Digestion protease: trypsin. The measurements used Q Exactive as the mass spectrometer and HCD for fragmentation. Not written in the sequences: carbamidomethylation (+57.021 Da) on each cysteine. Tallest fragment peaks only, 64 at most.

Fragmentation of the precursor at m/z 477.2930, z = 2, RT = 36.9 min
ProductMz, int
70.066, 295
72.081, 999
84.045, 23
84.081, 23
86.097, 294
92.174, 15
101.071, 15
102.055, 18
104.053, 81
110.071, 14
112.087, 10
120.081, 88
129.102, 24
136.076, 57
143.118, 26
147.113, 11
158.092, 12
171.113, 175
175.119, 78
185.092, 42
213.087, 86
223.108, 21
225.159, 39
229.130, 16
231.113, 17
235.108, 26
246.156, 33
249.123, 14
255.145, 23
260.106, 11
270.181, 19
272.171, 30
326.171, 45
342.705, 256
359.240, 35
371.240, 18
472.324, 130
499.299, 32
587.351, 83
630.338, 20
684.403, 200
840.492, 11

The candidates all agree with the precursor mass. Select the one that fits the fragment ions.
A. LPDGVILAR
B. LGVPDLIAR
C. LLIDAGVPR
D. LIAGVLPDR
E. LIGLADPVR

Result: B, LGVPDLIAR. Matched b and y ions by option: 6 for A, 10 for B, 5 for C, 2 for D and 3 for E.

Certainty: high
Assignments: 72.081 immonium V, 70.066 immonium P, 86.097 immonium L/I, 342.705 y6++, 684.403 y6, 171.113 b2, 472.324 y4, 213.087 internal PD, 587.351 y5, 175.119 y1, 326.171 internal PDL, 185.092 internal PD-CO, 359.240 y3, 246.156 y2, 143.118 a2, 270.181 b3, 229.130 y2-NH3, 158.092 y1-NH3, 840.492 y8, 112.087 immonium R-NH3